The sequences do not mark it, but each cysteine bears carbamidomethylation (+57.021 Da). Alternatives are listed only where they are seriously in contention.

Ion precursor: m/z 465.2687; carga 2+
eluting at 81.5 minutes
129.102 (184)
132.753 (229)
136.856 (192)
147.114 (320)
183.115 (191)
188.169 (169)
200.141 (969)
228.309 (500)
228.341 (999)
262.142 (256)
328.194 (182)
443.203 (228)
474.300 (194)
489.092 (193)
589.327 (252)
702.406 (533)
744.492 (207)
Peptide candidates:
#1 NLLDVLDK (very strong)
PTMs: none
Elemental formula: C41H72N10O14
Calculated mass: 928.5229 Da
Precursor mass error: -0.1 ppm
Share of listed intensity explained: 47%
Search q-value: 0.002
Peak labels: 129.10 -> y1-H2O+ | 147.11 -> y1+ | 200.14 -> a2+ | 262.14 -> y2+ | 474.30 -> y4+ | 589.33 -> y5+ | 702.41 -> y6+

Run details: Biological source: Kingella kingae PYKK081. Sample details: strain: KK03; genotype: wild type; material: purified type IV pili; medium: chocolate agar. The proteins had been digested by trypsin. Measured on Orbitrap Exploris 480.